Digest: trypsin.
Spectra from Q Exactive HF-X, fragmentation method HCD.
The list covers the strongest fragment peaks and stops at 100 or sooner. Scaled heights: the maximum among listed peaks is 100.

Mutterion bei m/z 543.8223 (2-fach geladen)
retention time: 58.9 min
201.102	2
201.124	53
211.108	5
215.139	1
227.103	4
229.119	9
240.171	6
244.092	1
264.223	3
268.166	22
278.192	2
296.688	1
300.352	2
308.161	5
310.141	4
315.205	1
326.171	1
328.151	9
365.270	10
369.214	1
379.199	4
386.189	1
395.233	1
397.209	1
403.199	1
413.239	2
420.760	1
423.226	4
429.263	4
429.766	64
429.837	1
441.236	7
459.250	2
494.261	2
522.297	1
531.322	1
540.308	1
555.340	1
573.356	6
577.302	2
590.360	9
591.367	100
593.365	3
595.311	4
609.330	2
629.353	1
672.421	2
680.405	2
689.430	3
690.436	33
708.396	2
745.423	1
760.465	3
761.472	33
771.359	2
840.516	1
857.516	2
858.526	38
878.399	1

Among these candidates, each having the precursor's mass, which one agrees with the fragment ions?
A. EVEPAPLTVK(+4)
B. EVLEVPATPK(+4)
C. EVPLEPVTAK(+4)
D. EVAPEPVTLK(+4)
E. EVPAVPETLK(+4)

The answer is E.

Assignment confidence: 99%
Peaks accounted for:
264.223 y2
365.270 y3
591.367 y5
690.436 y6
761.472 y7
858.526 y8
429.766 y8(2+)
229.119 b2
326.171 b3
397.209 b4
573.356 y5-18
672.421 y6-18
840.516 y8-18
420.760 y8-18(2+)
211.108 b2-18
308.161 b3-18
379.199 b4-18
201.124 a2
369.214 a4
215.139 int(TL)
227.103 int(PE)
268.166 int(VPA)
310.141 int(PET-18)
328.151 int(PET)
441.236 int(PETL)
494.261 int(PAVPE)
595.311 int(PAVPET)